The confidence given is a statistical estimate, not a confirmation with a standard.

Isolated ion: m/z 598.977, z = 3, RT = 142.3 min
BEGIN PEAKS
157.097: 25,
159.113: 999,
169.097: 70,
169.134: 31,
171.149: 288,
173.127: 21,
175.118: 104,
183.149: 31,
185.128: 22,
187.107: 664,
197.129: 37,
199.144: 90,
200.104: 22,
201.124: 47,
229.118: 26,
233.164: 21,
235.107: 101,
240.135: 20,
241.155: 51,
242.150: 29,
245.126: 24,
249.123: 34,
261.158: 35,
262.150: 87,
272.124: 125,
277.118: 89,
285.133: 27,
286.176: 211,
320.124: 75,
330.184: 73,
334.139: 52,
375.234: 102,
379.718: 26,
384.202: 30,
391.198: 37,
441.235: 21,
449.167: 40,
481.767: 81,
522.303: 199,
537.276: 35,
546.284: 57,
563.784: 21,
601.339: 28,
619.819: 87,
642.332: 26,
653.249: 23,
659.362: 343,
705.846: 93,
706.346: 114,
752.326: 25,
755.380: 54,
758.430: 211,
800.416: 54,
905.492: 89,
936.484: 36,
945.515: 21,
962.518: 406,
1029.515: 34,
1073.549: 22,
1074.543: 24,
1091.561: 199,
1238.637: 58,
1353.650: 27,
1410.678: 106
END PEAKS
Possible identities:
- SVVVGDFEGFVHFLSR, probability 99%
PTMs: none
Elemental formula: C84H123N21O23
Monoisotopic mass: 1793.9101 Da
Matched intensity: 89%
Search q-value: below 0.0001
Organism: Cupriavidus metallidurans
Measured neutral mass: 1793.909 Da
Stretches of unproven order: S1-V2
Fragment matches:
  175.118 y1
  262.150 y2
  375.234 y3
  522.303 y4
  659.362 y5
  330.184 y5(2+)
  758.430 y6
  379.718 y6(2+)
  905.492 y7
  962.518 y8
  481.767 y8(2+)
  1091.561 y9
  546.284 y9(2+)
  1238.637 y10
  619.819 y10(2+)
  1353.650 y11
  1410.678 y12
  705.846 y12(2+)
  755.380 y13(2+)
  187.107 b2
  286.176 b3
  245.126 y2-17
  642.332 y5-17
  1073.549 y9-18
  1074.543 y9-17
  537.276 y9-18(2+)
  169.097 b2-18
  159.113 a2
  157.097 VG internal
  171.149 VV-28 internal
  173.127 LS-28 internal
  199.144 VV internal
  201.124 LS internal
  233.164 FL-28 internal
  249.123 FE-28 internal
  261.158 FL internal
  272.124 VGD internal
  277.118 FE internal
  285.133 HF internal
  320.124 GDF internal
  334.139 FEG internal
  384.202 FVH internal
  449.167 GDFE internal
  706.346 y12(2+)+i

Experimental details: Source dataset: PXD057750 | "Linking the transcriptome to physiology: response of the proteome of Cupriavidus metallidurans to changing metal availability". The biological material was derived from Cupriavidus metallidurans CH34. Recorded for this sample: medium: Tris-buffered mineral salt medium with sodium gluconate. Proteolytic enzyme: trypsin. Instrument and fragmentation method: Orbitrap Exploris 480, HCD.